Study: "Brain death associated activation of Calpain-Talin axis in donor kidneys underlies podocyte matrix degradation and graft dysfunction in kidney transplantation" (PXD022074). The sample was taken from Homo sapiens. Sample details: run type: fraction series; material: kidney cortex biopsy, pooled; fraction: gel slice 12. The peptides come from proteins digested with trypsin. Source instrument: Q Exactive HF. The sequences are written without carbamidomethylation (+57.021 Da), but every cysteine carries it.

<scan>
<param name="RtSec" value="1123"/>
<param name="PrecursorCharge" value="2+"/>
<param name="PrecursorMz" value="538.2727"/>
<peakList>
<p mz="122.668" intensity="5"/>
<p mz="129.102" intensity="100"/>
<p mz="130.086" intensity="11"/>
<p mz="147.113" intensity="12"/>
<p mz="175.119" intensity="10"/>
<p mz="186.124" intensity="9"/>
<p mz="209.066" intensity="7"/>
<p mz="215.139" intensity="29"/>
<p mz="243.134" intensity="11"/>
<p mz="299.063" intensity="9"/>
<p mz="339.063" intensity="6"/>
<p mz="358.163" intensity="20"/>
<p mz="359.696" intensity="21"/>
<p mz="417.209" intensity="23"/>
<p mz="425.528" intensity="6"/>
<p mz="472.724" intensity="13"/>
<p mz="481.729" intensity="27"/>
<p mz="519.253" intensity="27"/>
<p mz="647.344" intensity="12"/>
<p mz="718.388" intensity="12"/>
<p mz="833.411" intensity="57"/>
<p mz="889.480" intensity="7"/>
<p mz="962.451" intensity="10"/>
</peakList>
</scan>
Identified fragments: 175.119 y1 | 519.253 y4 | 647.344 y5 | 718.388 y6 | 359.696 y6++ | 833.411 y7 | 417.209 y7++ | 962.451 y8 | 481.729 y8++ | 243.134 b2 | 358.163 b3 | 472.724 y8-H2O++ | 215.139 a2
Likeliest peptide: IEDAKESQR - near certain, 99%
Formula: C43H74N14O18 | Error: +0.3 ppm | Cleavages seen: 6 of 8 | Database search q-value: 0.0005 | Source protein: Nuclear autoantigenic sperm protein (NASP, P49321) | Location: 653-661 | Neutral mass: 1074.531 Da | Residues whose order the peaks leave open: E6-Q8